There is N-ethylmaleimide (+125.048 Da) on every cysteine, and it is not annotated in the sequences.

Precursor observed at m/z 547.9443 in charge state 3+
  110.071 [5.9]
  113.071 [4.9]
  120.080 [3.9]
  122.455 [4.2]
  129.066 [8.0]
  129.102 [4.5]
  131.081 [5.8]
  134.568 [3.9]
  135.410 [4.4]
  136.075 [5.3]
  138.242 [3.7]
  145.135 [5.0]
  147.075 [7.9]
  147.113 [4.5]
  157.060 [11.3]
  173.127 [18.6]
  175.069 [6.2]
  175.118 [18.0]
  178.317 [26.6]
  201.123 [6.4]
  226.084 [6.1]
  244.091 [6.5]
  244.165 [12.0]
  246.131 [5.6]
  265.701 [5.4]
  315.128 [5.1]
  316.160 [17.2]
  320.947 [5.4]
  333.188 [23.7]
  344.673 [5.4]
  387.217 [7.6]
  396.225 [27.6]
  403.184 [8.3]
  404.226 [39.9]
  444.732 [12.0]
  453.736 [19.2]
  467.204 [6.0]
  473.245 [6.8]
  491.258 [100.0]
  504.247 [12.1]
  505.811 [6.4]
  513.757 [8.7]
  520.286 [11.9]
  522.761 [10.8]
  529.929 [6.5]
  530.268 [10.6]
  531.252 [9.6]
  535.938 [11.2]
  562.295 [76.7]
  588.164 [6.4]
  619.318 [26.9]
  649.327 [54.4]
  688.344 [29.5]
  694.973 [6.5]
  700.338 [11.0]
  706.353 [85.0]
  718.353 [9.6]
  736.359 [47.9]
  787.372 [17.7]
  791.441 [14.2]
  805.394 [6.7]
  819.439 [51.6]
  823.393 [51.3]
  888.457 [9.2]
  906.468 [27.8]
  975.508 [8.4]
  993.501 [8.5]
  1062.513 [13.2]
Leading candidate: FRTVDSLSSSASATGR (prob. 0.99)
Modifications: none
Chemical formula: C67H112N22O26
Theoretical neutral mass: 1640.8118 Da
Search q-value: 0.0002
Protein: Ubiquitin carboxyl-terminal hydrolase (FGENESH: predicted gene_4.117, A0A0K3CD58)
Location: 347-362
Order taken from the database: F1-D5, T14-G15
Peaks accounted for: 120.08 = F immonium | 173.13 = internal TV-CO | 175.12 = y1 | 201.12 = internal TV | 246.13 = y5^2+ | 316.16 = y3-NH3 | 333.19 = y3 | 344.67 = b6-H2O^2+ | 387.22 = b3-H2O | 403.18 = internal TVDS | 404.23 = y4 | 444.73 = b8-H2O^2+ | 453.74 = b8^2+ | 473.25 = y5-H2O | 491.26 = y5 | 562.30 = y6 | 619.32 = b5 | 649.33 = y7 | 688.34 = b6-H2O | 706.35 = b6 | 718.35 = y8-H2O | 736.36 = y8 | 791.44 = a7 | 819.44 = b7 | 823.39 = y9 | 888.46 = b8-H2O | 906.47 = b8 | 993.50 = b9 | 1062.51 = b10-H2O

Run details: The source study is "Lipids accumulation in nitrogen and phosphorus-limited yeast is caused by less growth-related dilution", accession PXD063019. The study covers Yarrowia lipolytica and Rhodotorula toruloides. The sample: strain: IFO0880; material: cells; method: label-free data-dependent acquisition, Orbitrap Fusion Lumos. Enzyme: trypsin. Dissociation method: HCD.